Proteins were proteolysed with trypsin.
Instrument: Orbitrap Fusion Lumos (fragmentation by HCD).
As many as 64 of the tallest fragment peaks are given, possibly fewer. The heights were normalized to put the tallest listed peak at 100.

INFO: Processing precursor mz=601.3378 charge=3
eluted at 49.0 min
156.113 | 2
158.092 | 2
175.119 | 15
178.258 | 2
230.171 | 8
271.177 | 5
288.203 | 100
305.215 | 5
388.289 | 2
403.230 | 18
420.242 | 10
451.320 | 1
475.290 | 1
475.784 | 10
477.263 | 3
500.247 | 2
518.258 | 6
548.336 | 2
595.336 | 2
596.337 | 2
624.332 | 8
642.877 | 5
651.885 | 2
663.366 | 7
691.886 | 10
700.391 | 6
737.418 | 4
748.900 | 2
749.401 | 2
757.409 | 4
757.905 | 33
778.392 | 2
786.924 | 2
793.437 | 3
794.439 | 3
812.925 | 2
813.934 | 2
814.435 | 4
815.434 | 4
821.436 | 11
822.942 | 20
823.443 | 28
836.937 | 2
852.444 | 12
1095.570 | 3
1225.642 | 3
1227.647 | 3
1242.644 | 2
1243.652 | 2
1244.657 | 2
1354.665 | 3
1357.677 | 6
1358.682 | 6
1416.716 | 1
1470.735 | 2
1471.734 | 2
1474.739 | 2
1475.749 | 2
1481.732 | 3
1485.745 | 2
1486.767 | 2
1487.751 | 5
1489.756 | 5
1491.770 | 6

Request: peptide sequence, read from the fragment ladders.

For precursor m/z 601.3378 and charge 3+: neutral mass 1800.992 Da.

The y series goes from the C-terminus, and its starting value is water plus a proton (19.018):
y1 175.119: +156.101 = R
y2 288.203: +113.084 = L/I
y3 403.230: +115.027 = D
y4 518.258: +115.028 = possibly D
What is left from the last y ion to MH+: 1283.74 = a gap of unknown composition

b series read N-terminus first; origin at a proton (1.007):
b1 420.242: +419.235 = D with the terminal +304.21
b2 477.263: +57.021 = G
b3 624.332: +147.069 = F
b4 737.418: +113.086 = L/I
b5 852.444: +115.026 = D

From b 852.444, y 518.258 and the neutral mass: 432.30 = K(+304.21)

These steps get as far as (tmtpro)-DGFLDK(tmtpro){115.028}DLR, leaving the gaps open. Leu and Ile weigh the same, so both are written L.

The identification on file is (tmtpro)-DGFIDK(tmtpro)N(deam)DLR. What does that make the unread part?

115.028: N(deam), 115.027 by calculation
Calculated mass 1800.987 Da; observed 1800.992 Da.

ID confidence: high
Ions assigned:
- 175.12: y1
- 288.20: y2
- 403.23: y3
- 518.26: y4
- 475.78: y5 2+
- 691.89: y9 2+
- 420.24: b1
- 477.26: b2
- 624.33: b3
- 737.42: b4
- 852.44: b5
- 642.88: b6 2+
- 700.39: b7 2+
- 757.91: b8 2+
- 158.09: y1-NH3
- 271.18: y2-NH3
- 500.25: y4-H2O
- 748.90: b8-H2O 2+
- 596.34: a3
- 595.34: p-H2O 3+
- 548.34: internal DK(tmtpro)
- 663.37: internal DK(tmtpro)N(deam)
- 778.39: internal DK(tmtpro)N(deam)D
- 305.22: tag ion
- 749.40: b8-H2O 2+ isotope